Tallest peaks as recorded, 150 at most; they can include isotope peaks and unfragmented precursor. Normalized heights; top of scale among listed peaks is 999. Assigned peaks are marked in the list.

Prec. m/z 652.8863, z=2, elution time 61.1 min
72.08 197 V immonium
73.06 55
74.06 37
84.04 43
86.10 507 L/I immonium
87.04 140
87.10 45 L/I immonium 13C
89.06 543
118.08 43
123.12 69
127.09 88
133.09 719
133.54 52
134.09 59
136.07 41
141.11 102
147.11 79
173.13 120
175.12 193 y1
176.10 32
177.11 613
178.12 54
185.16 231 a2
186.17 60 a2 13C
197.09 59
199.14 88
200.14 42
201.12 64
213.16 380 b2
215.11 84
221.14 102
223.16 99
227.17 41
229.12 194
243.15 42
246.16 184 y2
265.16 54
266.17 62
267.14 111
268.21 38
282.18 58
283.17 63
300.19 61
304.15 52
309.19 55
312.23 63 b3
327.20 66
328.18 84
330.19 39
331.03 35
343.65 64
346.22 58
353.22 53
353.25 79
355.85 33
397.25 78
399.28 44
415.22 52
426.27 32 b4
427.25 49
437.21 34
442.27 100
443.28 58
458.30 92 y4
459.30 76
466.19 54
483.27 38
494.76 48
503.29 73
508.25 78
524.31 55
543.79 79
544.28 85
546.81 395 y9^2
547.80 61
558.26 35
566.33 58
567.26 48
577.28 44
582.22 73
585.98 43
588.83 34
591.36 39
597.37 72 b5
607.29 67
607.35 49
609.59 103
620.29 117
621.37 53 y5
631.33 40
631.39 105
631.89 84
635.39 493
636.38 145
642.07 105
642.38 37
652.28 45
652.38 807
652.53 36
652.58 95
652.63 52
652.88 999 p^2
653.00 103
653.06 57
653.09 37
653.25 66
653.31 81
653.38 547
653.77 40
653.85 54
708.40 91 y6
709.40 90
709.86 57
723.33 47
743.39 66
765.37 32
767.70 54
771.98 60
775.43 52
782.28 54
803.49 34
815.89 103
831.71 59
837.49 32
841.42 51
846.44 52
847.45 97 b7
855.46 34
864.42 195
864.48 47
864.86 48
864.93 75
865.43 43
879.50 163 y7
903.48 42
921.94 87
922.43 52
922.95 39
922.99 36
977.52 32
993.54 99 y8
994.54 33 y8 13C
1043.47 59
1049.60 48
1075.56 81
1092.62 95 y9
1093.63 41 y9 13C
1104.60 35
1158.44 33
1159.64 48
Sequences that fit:
1. LVVNK(carb)SYLVAR, probable
Modified residues: carbamylation on K5; Monoisotopic mass: 1303.7612 Da; Mass error: -2.4 ppm; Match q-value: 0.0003; Source protein: Gas vesicle protein F (gvpF, Q02231); Location: 156-166; Measured neutral mass: 1303.758 Da; Order not fixed by the main ion series: L1-V2, L8-V9

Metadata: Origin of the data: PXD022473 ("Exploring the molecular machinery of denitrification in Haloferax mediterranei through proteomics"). Source species: Haloferax mediterranei ATCC 33500. The peptides come from proteins digested with trypsin. Dissociation method: CID.